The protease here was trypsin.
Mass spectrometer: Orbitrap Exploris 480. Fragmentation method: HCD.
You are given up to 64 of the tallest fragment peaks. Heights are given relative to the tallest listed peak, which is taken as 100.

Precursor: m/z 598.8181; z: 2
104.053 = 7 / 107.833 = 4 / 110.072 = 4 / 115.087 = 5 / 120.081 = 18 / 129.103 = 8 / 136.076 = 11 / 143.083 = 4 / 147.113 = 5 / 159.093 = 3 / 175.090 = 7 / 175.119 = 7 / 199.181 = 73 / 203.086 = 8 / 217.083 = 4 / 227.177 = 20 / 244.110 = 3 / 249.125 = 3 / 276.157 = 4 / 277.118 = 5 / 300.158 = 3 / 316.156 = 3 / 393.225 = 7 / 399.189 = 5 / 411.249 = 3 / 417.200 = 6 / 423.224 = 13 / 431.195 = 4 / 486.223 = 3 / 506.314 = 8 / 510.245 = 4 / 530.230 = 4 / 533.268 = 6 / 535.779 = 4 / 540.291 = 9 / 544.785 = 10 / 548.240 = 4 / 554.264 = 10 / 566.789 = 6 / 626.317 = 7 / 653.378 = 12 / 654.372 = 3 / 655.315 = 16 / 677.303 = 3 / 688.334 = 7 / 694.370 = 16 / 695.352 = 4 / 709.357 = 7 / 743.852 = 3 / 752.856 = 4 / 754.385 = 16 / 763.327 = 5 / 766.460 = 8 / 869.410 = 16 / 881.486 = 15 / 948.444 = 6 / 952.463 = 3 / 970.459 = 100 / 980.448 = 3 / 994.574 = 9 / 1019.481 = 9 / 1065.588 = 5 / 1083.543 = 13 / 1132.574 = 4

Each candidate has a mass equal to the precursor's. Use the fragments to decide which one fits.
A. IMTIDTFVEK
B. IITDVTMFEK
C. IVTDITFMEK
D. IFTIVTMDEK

Which one? B, IITDVTMFEK.

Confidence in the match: 99%
Ions assigned:
147.113: y1
276.157: y2
423.224: y3
554.264: y4
655.315: y5
754.385: y6
869.410: y7
970.459: y8
1083.543: y9
227.177: b2
129.103: y1-H2O
533.268: y9-H2O++
199.181: a2
217.083: int TD
249.125: int FE-CO
277.118: int FE
417.200: int TDVT
104.053: Imm-M
120.081: Imm-F